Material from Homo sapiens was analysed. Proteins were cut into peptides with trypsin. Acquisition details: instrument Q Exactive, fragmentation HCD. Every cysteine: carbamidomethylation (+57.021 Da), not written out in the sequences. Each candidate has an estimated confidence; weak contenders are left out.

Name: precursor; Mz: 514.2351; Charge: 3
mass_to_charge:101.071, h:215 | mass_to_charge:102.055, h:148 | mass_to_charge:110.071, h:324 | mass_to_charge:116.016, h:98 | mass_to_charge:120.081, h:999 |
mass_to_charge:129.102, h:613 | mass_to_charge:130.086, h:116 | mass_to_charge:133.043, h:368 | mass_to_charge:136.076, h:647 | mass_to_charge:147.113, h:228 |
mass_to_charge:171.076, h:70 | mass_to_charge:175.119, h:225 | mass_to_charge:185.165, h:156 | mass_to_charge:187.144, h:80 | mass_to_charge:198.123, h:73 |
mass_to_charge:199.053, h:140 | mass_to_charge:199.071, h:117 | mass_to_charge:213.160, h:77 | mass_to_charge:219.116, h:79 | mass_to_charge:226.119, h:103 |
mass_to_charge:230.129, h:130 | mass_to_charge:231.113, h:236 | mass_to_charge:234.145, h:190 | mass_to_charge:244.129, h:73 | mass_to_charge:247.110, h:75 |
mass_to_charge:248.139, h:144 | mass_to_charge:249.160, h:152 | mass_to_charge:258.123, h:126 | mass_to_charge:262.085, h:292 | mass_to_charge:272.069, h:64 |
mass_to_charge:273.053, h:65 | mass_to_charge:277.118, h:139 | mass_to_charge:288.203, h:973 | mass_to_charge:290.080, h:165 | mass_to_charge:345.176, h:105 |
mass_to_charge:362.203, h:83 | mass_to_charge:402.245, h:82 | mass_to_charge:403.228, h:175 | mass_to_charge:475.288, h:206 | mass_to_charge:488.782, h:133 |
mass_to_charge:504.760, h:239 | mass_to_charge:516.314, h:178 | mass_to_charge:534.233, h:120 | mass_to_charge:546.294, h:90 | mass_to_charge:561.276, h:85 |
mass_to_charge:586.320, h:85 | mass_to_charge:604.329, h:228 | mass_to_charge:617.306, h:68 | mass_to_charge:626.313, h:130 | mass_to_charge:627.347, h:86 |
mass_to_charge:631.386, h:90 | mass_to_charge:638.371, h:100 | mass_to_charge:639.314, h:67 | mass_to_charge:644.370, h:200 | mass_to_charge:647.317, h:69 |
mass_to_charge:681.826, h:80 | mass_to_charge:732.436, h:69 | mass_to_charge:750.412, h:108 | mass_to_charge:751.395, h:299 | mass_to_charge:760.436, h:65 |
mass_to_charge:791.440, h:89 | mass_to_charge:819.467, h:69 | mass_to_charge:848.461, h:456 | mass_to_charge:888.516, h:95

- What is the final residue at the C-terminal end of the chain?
  R, that is, arginine.

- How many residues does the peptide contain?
  A total of 12 residues.

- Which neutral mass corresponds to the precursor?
  1539.683 Da, from (m/z − 1.00728) × 3.

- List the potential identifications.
  CECN[+0.9840]KGFQLDLR [99%]

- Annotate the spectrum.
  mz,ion
175.119,y1
288.203,y2
403.228,y3
516.314,y4
644.370,y5
791.440,y6
848.461,y7
488.782,y8(2+)
546.294,y9(2+)
626.313,y10(2+)
290.080,b2
627.347,y5-NH3
617.306,y10-H2O(2+)
681.826,y11-H2O(2+)
272.069,b2-H2O
133.043,a1
262.085,a2
244.129,int N[+0.9840]K
101.071,imm. Q
102.055,imm. E
120.081,imm. F

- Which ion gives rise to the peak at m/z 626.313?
  The peak at m/z 626.313 belongs to y10(2+), i.e. the last 10 residues (CNKGFQLDLR), charge 2+.

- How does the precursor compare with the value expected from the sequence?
  Taking 514.2343 as the calculated m/z, the error equals +1.6 ppm.

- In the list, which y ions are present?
  y1, y2, y3, y4, y5, y6, y7, y8, y9 and y10.

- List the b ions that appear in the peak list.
  b2.